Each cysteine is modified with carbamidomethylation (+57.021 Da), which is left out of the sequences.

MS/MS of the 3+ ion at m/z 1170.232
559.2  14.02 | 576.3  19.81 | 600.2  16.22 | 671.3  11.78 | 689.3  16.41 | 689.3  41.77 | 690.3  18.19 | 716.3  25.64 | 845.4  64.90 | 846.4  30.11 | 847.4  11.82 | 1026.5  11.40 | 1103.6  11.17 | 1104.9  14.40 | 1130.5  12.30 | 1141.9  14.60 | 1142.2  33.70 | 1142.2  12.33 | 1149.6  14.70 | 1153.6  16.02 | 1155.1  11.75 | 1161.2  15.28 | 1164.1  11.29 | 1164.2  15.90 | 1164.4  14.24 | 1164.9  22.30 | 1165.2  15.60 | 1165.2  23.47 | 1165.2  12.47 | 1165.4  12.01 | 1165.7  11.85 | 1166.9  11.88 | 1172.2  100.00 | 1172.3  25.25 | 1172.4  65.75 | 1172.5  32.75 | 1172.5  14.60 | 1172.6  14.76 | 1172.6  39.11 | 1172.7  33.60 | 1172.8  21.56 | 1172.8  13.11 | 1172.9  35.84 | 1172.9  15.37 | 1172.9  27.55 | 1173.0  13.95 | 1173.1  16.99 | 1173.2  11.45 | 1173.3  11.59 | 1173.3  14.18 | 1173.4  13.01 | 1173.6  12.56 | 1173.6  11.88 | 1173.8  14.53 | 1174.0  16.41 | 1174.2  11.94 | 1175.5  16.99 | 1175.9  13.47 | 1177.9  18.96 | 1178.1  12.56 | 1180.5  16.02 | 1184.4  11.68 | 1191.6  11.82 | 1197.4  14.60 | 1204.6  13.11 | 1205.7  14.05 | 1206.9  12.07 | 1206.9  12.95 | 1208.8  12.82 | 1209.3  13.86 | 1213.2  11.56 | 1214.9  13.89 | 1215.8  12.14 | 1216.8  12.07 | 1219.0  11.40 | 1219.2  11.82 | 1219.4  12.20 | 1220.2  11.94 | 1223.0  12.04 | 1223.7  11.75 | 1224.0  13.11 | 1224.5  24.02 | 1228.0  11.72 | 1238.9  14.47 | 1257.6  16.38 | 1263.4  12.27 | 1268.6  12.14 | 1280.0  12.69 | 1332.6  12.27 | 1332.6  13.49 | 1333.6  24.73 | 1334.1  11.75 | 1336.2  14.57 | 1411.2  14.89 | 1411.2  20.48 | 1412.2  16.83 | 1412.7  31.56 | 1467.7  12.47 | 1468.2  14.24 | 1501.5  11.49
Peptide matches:
- ASFAAQIGVPIIM[Oxidation]HDYLTGGFTANTSLAM[Oxidation]YCR 60%
Neutral mass: 3507.674 Da
Peak annotations:
ion	m/z
b6	576.3
b7-H2O	671.3
b7	689.3
b7+i	690.3
y5	716.3
b9	845.4
b9+i	846.4
b21^2	1103.6
precursor-H2O^3	1164.4
y23^2	1332.6

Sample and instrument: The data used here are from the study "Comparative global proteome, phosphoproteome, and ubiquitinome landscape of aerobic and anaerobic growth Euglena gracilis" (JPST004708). The sample under study is from Euglena gracilis. The digest was prepared with trypsin. Fragment masses are of low resolution, good to about 0.5 m/z.